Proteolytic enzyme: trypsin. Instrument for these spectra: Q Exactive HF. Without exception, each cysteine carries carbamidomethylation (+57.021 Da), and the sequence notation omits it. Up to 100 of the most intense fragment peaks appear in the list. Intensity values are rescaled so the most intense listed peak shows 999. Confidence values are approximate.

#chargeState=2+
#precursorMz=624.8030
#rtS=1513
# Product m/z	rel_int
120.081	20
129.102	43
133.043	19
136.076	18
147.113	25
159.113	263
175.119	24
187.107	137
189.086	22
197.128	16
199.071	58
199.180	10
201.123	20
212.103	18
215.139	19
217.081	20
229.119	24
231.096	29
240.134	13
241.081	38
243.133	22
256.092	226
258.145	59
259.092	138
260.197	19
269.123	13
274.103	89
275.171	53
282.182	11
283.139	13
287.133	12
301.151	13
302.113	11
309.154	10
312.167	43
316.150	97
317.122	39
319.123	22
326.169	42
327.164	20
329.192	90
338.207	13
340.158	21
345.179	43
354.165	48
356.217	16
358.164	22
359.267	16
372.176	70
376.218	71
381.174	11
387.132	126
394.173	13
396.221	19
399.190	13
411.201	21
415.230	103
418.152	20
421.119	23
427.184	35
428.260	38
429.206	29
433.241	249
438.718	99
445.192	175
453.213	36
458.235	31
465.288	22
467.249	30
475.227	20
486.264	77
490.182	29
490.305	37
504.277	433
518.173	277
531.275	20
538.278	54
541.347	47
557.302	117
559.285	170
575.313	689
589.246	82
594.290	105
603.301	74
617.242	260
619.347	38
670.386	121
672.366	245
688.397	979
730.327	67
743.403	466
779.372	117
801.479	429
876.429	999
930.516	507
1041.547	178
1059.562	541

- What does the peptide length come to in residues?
  The peptide is 11 residues long.

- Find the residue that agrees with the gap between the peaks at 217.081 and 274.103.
  Difference 57.022, in line with glycine (G) (residue mass 57.021).

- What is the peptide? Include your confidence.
  DTGVPCEMVLK [high, 99%]

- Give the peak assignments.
  - y_1-H2O+, 129.10
- imm. C(cam), 133.04
- y_1+, 147.11
- a_2+, 189.09
- b_2-H2O+, 199.07
- b_2+, 217.08
- b_3-H2O+, 256.09
- y_2+, 260.20
- b_3+, 274.10
- y_3+, 359.27
- y_7++, 438.72
- y_4+, 490.31
- y_5+, 619.35
- y_6+, 779.37
- y_7+, 876.43

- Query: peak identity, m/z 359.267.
  At m/z 359.267 the ion is y_3+, which denotes the last 3 residues (VLK), charge 1+.